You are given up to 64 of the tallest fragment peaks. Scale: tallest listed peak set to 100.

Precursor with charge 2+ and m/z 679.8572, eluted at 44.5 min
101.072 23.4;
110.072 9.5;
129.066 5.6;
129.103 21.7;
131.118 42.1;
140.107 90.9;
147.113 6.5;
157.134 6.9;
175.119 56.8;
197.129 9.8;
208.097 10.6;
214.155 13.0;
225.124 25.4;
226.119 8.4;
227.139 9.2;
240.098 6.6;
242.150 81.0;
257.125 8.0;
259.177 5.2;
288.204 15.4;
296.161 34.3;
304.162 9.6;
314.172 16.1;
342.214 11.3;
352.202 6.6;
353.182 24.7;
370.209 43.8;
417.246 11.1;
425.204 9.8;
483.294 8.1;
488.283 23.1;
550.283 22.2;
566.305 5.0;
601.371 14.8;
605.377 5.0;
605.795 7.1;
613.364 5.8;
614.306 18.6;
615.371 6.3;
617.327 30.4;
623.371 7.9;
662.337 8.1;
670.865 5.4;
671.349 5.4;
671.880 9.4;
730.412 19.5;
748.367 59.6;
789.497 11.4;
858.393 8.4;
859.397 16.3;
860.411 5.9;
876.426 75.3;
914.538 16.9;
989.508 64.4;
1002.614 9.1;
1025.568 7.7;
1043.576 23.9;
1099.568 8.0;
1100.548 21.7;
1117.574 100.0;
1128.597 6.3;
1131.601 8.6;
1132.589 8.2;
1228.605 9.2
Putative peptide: LQQLQMEK(+56.03)ER [90%]
Modifications: propionylation on K8; Chemical formula: C57H99N17O19S; Calculated mass: 1357.7024 Da; Precursor mass error: -1.9 ppm; Explained intensity: 63%; Backbone bonds with an ion: 8 of 9; Neutral mass: 1357.700 Da; Residues whose order the peaks leave open: L1-Q2
Peak assignments: imm. Q at 101.072, y1 at 175.119, a2 at 214.155, b2-NH3 at 225.124, b2 at 242.150, int. QQ at 257.125, int. EK(+56.03)-H2O at 296.161, y2 at 304.162, int. EK(+56.03) at 314.172, a3 at 342.214, b3-H2O at 352.202, b3-NH3 at 353.182, b3 at 370.209, b4 at 483.294, y3 at 488.283, y8-H2O++ at 550.283, y9-H2O++ at 614.306, y4 at 617.327, precursor-NH3++ at 671.349, y5 at 748.367, y6-NH3 at 859.397, y6 at 876.426, y7 at 989.508, y8-H2O at 1099.568, y8-NH3 at 1100.548, y8 at 1117.574, y9-NH3 at 1228.605

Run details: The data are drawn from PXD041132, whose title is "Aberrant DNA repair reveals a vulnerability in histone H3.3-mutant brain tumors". Taxonomy: Homo sapiens. Sample details: strain: U2OS; material: cells (histone gel bands from total extract). Peptides were generated by digestion with trypsin. Measured on Q Exactive HF (HCD).